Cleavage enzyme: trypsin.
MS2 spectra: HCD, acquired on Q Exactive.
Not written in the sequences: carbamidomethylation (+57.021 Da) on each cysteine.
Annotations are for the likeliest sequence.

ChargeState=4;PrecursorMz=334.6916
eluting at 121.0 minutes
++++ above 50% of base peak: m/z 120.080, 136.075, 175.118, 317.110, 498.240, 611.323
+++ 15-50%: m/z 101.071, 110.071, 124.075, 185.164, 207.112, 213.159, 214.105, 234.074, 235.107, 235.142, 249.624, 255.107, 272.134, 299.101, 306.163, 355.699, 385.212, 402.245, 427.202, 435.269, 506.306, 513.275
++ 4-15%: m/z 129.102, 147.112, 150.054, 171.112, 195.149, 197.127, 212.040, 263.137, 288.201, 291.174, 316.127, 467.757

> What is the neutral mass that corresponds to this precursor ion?
The neutral mass is 1334.737 Da, from (m/z − 1.00728) × 4.

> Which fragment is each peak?
101.071 imm Q, 110.071 imm H, 175.118 y1+, 185.164 internal LV-CO, 213.159 internal LV, 214.105 y3++, 249.624 y4++, 255.107 b2-NH3+, 272.134 b2+, 306.163 y5++, 355.699 y6++, 427.202 y3+, 467.757 y8-NH3++, 498.240 y4+, 513.275 b4+, 611.323 y5+

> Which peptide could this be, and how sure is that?
DRLQLVLAHDR (0.99)

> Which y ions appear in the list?
y1, y3, y4, y5 and y6.